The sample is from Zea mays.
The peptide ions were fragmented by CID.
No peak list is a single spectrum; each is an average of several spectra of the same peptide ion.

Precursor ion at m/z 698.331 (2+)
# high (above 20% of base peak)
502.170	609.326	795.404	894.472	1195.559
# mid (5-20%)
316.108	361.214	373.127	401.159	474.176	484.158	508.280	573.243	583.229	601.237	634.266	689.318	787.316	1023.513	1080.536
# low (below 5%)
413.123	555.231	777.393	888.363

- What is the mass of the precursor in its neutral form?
  It comes to 1394.647 Da, via (m/z − 1.00728) × 2.

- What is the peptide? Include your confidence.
  AEDGEVWTFSVR - very strong

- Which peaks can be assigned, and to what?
    316.108 b3
  361.214 y3
  373.127 b4
  401.159 DGEV internal
  474.176 a5
  484.158 b5-H2O
  502.170 b5
  508.280 y4
  573.243 a6
  583.229 b6-H2O
  601.237 b6
  609.326 y5
  689.318 parent-H2O^2
  777.393 y6-H2O
  787.316 b7
  795.404 y6
  888.363 b8
  894.472 y7
  1023.513 y8
  1080.536 y9
  1195.559 y10

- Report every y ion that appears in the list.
  y3, y4, y5, y6, y7, y8, y9 and y10.

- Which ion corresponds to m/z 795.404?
  m/z 795.404: y6, the last 6 residues (WTFSVR), charge 1+.

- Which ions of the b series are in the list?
  b3, b4, b5, b6, b7 and b8.